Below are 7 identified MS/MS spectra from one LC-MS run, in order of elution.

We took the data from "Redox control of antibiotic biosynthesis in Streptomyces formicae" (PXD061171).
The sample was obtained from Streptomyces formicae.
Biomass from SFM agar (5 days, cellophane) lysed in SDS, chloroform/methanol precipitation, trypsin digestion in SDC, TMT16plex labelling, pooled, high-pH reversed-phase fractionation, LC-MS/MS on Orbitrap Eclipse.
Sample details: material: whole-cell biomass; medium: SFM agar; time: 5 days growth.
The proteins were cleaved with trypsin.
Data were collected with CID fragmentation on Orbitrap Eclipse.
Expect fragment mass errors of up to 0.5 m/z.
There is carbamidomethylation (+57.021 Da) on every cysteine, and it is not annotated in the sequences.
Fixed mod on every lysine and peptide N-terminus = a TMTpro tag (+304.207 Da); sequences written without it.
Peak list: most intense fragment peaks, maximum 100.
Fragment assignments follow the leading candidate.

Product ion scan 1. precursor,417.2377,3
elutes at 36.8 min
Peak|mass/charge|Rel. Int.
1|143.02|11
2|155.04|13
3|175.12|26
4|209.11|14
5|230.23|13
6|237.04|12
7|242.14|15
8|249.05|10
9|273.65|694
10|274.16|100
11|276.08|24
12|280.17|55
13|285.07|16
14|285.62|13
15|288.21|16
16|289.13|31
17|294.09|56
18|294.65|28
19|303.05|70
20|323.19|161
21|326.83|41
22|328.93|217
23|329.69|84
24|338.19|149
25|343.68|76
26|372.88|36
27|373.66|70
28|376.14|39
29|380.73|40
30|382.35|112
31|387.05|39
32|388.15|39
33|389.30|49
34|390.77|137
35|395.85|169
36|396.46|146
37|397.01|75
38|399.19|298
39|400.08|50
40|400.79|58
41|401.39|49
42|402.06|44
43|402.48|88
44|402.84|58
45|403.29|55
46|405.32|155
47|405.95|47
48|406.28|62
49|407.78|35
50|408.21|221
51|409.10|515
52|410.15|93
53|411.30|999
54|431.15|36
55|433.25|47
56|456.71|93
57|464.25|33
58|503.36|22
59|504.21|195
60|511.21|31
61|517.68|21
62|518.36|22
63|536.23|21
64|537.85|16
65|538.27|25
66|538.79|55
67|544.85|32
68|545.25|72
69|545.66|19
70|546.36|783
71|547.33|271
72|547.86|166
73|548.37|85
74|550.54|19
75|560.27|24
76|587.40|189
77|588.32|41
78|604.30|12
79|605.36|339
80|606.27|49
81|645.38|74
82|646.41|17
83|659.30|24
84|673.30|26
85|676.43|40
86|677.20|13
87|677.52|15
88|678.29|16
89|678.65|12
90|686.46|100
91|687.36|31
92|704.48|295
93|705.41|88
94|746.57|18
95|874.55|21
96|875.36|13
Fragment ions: 175.12 [y1 +R], 338.19 [y2 +Y], 546.36 [y4 +HA], 273.65 [y4 2+], 645.38 [y5 +V], 323.19 [y5 2+], 373.66 [y6 2+ +T], 874.55 [y8 +GA], 376.14 [b1 +A], 433.25 [b2 +G], 504.21 [b3 +A], 605.36 [b4 +T], 704.48 [b5 +V], 456.71 [b7 2+ +HA], 587.40 [b4-H2O], 686.46 [b5-H2O], 405.32 [a2], 409.10 [y3 or y7 2+], 411.30 [precursor-H2O 3+], 547.33 [y4 isotope], 588.32 [b4-H2O isotope], 606.27 [b4 isotope], 646.41 [y5 isotope], 687.36 [b5-H2O isotope], 705.41 [b5 isotope], 875.36 [y8 isotope]
ID: AGATVHAYR
Confidence in the match: confident

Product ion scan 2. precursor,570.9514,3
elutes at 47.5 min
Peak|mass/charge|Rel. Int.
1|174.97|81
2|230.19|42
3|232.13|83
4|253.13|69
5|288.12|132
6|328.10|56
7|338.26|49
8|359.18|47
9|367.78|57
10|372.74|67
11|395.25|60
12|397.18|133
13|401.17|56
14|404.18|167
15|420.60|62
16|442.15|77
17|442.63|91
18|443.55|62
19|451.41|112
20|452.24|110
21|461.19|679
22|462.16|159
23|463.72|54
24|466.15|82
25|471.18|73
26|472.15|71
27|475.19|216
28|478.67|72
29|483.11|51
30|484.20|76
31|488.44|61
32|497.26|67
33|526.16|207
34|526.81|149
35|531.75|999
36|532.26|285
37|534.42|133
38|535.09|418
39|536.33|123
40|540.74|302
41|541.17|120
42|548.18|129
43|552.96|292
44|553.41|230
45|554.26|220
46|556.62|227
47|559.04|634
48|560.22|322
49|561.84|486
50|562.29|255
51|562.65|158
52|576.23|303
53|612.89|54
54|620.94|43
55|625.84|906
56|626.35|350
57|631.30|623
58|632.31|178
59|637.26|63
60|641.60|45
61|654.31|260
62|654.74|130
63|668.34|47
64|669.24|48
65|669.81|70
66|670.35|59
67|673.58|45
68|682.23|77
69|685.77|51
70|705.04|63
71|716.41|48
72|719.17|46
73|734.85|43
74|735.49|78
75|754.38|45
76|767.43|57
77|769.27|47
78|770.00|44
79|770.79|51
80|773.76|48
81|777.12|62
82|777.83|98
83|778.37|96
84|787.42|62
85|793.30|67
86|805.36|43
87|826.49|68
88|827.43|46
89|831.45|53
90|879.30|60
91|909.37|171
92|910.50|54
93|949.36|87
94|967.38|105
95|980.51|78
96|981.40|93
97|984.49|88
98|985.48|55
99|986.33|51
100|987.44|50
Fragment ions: 174.97 [y1 +R], 404.18 [y3 +ND], 461.19 [y4 +G], 560.22 [y5 +V], 631.30 [y6 +A], 372.74 [y7 2+ +I], 831.45 [y8 +S], 793.30 [b4], 967.38 [b6 +SS], 484.20 [b6 2+], 540.74 [b7 2+ +I], 576.23 [b8 2+ +A], 625.84 [b9 2+ +V], 475.19 [b6-H2O 2+], 531.75 [b7-H2O 2+], 654.31 [y12 2+ or b10 2+], 462.16 [y4 isotope], 632.31 [y6 isotope]
ID: VNDCSSIAVGNDR
Confidence in the match: fairly confident

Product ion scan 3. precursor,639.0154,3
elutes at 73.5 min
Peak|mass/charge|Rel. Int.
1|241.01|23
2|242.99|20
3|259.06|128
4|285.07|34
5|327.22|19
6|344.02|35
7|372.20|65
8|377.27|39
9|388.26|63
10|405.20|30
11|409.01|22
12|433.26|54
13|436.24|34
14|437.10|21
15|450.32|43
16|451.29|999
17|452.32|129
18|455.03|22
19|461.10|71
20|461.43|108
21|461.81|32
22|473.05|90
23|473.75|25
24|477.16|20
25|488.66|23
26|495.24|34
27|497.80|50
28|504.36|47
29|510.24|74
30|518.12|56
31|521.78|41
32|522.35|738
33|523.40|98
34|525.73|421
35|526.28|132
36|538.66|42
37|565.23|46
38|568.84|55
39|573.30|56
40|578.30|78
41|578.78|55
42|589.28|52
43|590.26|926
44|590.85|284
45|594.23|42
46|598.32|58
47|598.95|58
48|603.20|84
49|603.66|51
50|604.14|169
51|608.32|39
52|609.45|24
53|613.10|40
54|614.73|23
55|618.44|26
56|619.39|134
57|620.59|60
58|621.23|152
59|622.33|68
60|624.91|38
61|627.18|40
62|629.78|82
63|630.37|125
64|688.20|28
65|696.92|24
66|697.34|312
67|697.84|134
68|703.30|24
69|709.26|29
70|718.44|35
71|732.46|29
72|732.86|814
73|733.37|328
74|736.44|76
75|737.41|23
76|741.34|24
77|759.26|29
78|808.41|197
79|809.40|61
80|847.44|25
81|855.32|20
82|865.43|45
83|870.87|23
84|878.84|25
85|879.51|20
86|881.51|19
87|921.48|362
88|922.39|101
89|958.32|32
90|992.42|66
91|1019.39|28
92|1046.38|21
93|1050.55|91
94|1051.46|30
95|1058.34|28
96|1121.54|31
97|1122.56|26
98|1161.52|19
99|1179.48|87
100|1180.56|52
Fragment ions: 451.29 [y1 +K], 522.35 [y2 +A], 736.44 [y4 +VD], 865.43 [y5 +E], 497.80 [y6 2+ +E], 604.14 [y8 2+ +VI], 436.24 [b1 +M], 594.23 [b3 +TG], 709.26 [b4 +D], 808.41 [b5 +V], 921.48 [b6 +I], 461.43 [b6 2+], 1050.55 [b7 +E], 525.73 [b7 2+], 1179.48 [b8 +E], 590.26 [b8 2+], 697.34 [b10 2+ +VD], 732.86 [b11 2+ +A], 504.36 [y2-H2O], 619.39 [y3-H2O], 718.44 [y4-H2O], 847.44 [y5-H2O], 1161.52 [b8-H2O], 452.32 [y1 isotope], 523.40 [y2 isotope], 620.59 [y3-H2O isotope], 737.41 [y4 isotope], 809.40 [b5 isotope], 922.39 [b6 isotope], 1051.46 [b7 isotope], 1180.56 [b8 isotope]
ID: MTGDVIEEVDAK
Confidence in the match: confident

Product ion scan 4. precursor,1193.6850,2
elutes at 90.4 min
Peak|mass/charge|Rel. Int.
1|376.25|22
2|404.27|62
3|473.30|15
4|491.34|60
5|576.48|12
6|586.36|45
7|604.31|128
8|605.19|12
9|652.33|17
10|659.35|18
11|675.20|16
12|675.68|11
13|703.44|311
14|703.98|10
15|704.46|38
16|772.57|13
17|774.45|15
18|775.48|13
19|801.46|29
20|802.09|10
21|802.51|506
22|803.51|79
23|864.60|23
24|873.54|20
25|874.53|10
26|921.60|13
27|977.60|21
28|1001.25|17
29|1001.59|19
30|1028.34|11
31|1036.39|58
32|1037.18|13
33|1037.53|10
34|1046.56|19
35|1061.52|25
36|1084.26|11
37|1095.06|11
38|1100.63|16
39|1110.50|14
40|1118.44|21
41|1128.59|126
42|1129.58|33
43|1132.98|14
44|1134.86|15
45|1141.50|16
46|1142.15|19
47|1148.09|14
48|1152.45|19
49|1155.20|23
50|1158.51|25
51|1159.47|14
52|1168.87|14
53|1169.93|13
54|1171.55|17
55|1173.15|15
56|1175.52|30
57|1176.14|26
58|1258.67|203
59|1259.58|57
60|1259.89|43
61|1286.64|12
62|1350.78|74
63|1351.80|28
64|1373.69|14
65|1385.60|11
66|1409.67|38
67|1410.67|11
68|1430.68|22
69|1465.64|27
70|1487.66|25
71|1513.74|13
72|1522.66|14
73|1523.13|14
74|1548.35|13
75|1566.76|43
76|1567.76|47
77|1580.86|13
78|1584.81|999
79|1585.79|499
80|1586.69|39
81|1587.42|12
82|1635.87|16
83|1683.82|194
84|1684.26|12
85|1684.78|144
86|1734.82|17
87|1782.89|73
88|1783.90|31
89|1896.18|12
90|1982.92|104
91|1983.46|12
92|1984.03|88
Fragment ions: 659.35 [y6], 1001.59 [y9 +QTL], 1258.67 [y12 +GTV], 1430.68 [y14 +GD], 1487.66 [y15 +G], 1584.81 [y16 +P], 1683.82 [y17 +V], 1782.89 [y18 +V], 1982.92 [y20 +SL], 404.27 [b1 +V], 491.34 [b2 +S], 604.31 [b3 +L], 703.44 [b4 +V], 802.51 [b5 +V], 1128.59 [b9], 1566.76 [y16-H2O], 1567.76 [y16-NH3], 586.36 [b3-H2O], 376.25 [a1], 605.19 [b3 isotope], 803.51 [b5 isotope], 1129.58 [b9 isotope], 1259.58 [y12 isotope], 1585.79 [y16 isotope], 1783.90 [y18 isotope]
ID: VSLVVPGGDGTVQTLSQGLVR
Confidence in the match: confident

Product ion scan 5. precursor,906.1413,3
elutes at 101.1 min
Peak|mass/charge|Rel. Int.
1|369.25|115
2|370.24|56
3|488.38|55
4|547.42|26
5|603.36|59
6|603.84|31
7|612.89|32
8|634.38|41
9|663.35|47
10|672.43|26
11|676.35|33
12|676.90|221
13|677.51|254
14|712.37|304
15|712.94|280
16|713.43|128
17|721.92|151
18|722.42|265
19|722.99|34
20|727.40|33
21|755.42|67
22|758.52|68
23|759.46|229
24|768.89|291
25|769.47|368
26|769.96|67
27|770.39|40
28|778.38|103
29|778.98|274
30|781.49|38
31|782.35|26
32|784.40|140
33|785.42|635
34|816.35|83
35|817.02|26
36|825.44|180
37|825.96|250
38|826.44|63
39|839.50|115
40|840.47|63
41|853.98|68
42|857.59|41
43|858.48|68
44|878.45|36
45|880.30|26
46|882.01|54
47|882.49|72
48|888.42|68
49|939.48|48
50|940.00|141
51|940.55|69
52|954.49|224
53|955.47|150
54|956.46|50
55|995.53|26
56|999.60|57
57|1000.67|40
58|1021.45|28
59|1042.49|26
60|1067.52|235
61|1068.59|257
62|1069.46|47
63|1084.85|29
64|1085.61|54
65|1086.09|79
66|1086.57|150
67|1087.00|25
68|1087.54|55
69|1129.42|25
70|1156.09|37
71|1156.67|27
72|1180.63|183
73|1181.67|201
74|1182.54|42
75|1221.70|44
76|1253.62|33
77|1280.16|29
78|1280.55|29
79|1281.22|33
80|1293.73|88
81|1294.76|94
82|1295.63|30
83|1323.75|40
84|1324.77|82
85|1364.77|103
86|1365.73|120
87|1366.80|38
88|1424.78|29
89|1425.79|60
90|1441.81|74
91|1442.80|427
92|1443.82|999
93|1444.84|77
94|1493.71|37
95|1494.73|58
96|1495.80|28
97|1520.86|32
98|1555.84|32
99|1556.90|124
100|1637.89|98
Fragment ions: 547.42 [y5], 676.35 [y6 +E], 839.50 [y7 +Y], 954.49 [y8 +D], 1067.52 [y9 +L], 1180.63 [y10 +L], 1293.73 [y11 +L], 1364.77 [y12 +A], 1493.71 [y13 +E], 634.38 [b3 +TVE], 781.49 [b4 +F], 999.60 [b6 +FA], 1086.57 [b7 +S], 676.90 [b9 2+ +HE], 712.37 [b10 2+ +A], 768.89 [b11 2+ +L], 825.44 [b12 2+ +L], 882.01 [b13 2+ +L], 939.48 [b14 2+ +D], 1085.61 [b16 2+ +YE], 1068.59 [b7-H2O], 1324.77 [a9], 816.35 [y14 2+ or b12-H2O 2+], 840.47 [y7 isotope], 955.47 [y8 isotope], 1000.67 [b6 isotope], 1069.46 [b7-H2O isotope]
ID: TVEFFASHEALLLDYESALTR
Confidence in the match: confident

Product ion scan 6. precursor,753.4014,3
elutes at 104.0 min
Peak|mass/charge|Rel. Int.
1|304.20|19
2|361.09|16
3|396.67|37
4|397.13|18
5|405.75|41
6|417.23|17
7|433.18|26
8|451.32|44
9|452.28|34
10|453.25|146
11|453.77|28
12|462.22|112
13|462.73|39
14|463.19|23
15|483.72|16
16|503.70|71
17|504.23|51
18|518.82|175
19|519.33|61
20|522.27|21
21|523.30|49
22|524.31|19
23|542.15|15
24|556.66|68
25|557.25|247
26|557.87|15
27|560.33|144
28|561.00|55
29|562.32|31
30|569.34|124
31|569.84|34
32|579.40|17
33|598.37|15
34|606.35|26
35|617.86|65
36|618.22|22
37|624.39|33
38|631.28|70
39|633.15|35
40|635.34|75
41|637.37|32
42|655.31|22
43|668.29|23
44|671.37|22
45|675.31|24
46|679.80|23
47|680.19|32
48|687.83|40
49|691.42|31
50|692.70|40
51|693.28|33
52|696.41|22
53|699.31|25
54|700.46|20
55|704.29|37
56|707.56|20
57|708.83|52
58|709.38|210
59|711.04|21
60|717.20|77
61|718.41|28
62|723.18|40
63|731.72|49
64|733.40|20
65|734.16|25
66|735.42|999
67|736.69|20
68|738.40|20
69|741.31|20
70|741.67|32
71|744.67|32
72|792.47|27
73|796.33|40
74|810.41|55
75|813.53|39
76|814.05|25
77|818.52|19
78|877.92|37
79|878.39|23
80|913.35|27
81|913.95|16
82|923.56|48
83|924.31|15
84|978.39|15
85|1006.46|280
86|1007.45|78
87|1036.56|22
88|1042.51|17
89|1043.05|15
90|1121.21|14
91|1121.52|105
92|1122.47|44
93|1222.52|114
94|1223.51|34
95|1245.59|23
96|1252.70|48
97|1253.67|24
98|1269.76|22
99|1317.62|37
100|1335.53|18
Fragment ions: 433.18 [y3 +EER], 504.23 [y4 +A], 796.33 [y6 +YE], 1006.46 [y8 +PL], 503.70 [y8 2+], 1121.52 [y9 +D], 1222.52 [y10 +T], 668.29 [y11 2+ +L], 562.32 [b3 +SAV], 709.38 [b4 +F], 810.41 [b5 +T], 923.56 [b6 +L], 462.22 [b6 2+], 1036.56 [b7 +L], 518.82 [b7 2+], 569.34 [b8 2+ +T], 1252.70 [b9 +D], 877.92 [b13 2+], 691.42 [b4-H2O], 792.47 [b5-H2O], 560.33 [b8-H2O 2+], 1007.45 [y8 isotope], 1122.47 [y9 isotope], 1223.51 [y10 isotope], 1253.67 [b9 isotope]
ID: SAVFTLLTDPLYEAEER
Confidence in the match: confident

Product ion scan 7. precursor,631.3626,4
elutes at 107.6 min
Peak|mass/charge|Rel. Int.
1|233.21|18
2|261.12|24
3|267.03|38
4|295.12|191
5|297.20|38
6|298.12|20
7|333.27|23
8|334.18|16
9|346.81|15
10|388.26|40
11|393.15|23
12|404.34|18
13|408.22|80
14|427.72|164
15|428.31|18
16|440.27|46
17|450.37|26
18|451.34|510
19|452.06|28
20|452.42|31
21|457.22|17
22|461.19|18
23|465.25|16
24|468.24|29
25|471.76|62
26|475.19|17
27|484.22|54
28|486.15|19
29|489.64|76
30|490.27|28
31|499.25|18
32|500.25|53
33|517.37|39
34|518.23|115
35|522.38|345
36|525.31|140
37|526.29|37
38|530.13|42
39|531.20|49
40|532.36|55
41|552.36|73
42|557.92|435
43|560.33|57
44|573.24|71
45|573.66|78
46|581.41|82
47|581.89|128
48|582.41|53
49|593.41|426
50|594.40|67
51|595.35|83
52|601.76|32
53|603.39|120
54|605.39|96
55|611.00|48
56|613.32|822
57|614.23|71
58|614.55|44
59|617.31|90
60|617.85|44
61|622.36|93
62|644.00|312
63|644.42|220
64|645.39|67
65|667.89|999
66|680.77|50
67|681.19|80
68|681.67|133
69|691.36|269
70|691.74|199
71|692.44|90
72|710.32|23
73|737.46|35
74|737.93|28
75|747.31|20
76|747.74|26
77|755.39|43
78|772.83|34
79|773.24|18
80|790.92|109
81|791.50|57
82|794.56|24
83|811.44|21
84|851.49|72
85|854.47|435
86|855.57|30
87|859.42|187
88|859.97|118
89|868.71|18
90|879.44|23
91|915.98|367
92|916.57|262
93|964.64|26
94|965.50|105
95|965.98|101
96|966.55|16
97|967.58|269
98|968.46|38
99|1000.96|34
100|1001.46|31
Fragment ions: 451.34 [y1 +K], 522.38 [y2 +A], 593.41 [y3 +A], 737.46 [y11 2+], 879.44 [b6], 525.31 [b8 2+ +VA], 581.89 [b9 2+ +L], 617.31 [b10 2+ +A], 790.92 [b13 2+ +EFA], 859.42 [b14 2+ +H], 915.98 [b15 2+ +I], 965.50 [b16 2+ +V], 622.36 [a3], 594.40 [y3 isotope]
ID: DMVTGAVALAEFAHIVAAK
Confidence in the match: confident